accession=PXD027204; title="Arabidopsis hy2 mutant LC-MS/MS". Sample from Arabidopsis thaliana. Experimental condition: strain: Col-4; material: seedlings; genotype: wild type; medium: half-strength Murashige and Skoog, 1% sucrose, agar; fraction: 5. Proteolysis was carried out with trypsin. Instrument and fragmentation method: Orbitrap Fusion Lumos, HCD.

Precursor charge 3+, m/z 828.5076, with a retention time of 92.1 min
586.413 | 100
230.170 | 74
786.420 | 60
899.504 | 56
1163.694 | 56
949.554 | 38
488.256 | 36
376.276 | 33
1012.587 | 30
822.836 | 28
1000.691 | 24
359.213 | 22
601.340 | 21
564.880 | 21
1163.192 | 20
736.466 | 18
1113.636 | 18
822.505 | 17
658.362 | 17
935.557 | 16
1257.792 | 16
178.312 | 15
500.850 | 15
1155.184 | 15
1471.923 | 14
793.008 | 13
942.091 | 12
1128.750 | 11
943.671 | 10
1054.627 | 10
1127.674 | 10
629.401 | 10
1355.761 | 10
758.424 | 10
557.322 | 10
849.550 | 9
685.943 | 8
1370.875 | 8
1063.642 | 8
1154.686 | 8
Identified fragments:
y1 +K[+229.1629]: 376.276
y3 +PL: 586.413
y4 +K[+229.1629]: 943.671
y5 +G: 1000.691
y5++: 500.850
y6 +Q: 1128.750
y6++: 564.880
y7 +E: 1257.792
y7++: 629.401
y8 +L: 1370.875
y8++: 685.943
y9 +T: 1471.923
y9++: 736.466
y10++ +I: 793.008
y11++ +L: 849.550
y13++ +GQ: 942.091
b1 +[+229.1629]-E: 359.213
b2 +E: 488.256
b3 +L: 601.340
b4 +G: 658.362
b5 +Q: 786.420
b6 +L: 899.504
b7 +I: 1012.587
b8 +T: 1113.636
b10 +LE: 1355.761
b13++ +QGK[+229.1629]: 949.554
b15++ +PL: 1054.627
a5: 758.424
parent-H2O+++: 822.505
parent-NH3+++: 822.836
cleaved tag: 230.170
Top candidate: [+229.1629]-EELGQLITLEQGK[+229.1629]PLK[+229.1629]
Chance of being right: 0.99
Modifications: a TMT 6/10/11-plex tag on the N-terminus, a TMT 6/10/11-plex tag on K13 and a TMT 6/10/11-plex tag on K16 | Theoretical neutral mass: 2482.4979 Da | Error: +1.2 ppm | Neutral mass: 2482.501 Da | Order not fixed by the main ion series: P14-L15